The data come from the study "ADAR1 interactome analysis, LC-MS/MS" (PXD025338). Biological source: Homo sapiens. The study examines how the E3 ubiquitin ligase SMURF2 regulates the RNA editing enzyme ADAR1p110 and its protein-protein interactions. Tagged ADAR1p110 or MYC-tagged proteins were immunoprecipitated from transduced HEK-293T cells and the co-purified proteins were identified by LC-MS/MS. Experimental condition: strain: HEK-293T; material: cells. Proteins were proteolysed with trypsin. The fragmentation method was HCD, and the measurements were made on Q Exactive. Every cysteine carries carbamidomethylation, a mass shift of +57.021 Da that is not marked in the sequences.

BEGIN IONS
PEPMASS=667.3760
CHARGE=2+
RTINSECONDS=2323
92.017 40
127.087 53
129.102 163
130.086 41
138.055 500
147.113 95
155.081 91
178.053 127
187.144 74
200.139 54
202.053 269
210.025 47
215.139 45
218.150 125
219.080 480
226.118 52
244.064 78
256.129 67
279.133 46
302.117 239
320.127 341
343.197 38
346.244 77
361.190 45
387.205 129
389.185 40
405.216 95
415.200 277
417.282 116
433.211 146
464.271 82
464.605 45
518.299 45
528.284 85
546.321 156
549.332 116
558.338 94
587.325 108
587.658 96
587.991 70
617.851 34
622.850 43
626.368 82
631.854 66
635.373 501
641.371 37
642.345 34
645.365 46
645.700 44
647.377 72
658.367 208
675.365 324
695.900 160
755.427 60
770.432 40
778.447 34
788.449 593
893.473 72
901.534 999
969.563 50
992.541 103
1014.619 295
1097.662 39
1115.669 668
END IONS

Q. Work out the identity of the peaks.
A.
147.11 y1
218.15 y2
346.24 y3
417.28 y4
546.32 y5
675.37 y6
788.45 y7
901.53 y8
1014.62 y9
1115.67 y10
558.34 y10^2+
631.85 y11^2+
219.08 b2
320.13 b3
433.21 b4
129.10 y1-H2O
130.09 y1-NH3
200.14 y2-H2O
1097.66 y10-H2O
549.33 y10-H2O^2+
622.85 y11-H2O^2+
155.08 b2-CH4SO
256.13 b3-CH4SO
302.12 b3-H2O
415.20 b4-H2O
528.28 b5-H2O
641.37 b6-H2O
405.22 a4
635.37 parent-CH4SO^2+
658.37 parent-H2O^2+
187.14 internal-TI-CO
215.14 internal-TI

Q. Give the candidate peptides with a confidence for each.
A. AM[+15.9949]TILLEEAKAK - confident

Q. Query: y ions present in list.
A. y1, y2, y3, y4, y5, y6, y7, y8, y9, y10 and y11.

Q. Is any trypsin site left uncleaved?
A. After K10; 1 in total.

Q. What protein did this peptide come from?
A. Double-stranded RNA-specific adenosine deaminase (ADAR, P55265), residues 565 to 576.

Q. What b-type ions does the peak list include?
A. b2, b3 and b4.